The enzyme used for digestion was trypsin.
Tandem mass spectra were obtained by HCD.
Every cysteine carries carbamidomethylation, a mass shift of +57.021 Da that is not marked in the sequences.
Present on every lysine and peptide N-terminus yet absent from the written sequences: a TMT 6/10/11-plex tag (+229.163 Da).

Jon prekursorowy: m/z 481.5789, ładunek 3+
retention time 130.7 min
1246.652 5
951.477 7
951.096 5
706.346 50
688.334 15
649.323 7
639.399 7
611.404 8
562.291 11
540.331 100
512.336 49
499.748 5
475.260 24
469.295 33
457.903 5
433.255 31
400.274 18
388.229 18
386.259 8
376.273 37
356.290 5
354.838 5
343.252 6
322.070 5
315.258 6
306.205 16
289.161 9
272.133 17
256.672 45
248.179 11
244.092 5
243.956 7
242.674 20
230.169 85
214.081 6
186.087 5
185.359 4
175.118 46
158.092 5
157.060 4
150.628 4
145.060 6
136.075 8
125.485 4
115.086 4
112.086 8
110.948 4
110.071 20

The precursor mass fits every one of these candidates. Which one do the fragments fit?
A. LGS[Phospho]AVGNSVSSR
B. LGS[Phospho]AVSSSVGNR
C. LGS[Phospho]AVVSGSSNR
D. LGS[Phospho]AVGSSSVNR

D, which is LGS[Phospho]AVGSSSVNR.

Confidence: 99%
Labelled peaks: 112.086 [R-NH3 immonium] | 145.060 [GS internal] | 158.092 [y1-NH3+] | 175.118 [y1+] | 230.169 [whole tag] | 272.133 [y2-NH3+] | 289.161 [y2+] | 315.258 [a1+] | 343.252 [b1+] | 388.229 [y3+] | 400.274 [b2+] | 469.295 [b3-H3PO4+] | 475.260 [y4+] | 540.331 [b4-H3PO4+] | 562.291 [y5+] | 639.399 [b5-H3PO4+] | 649.323 [y6+] | 688.334 [y7-H2O+] | 706.346 [y7+]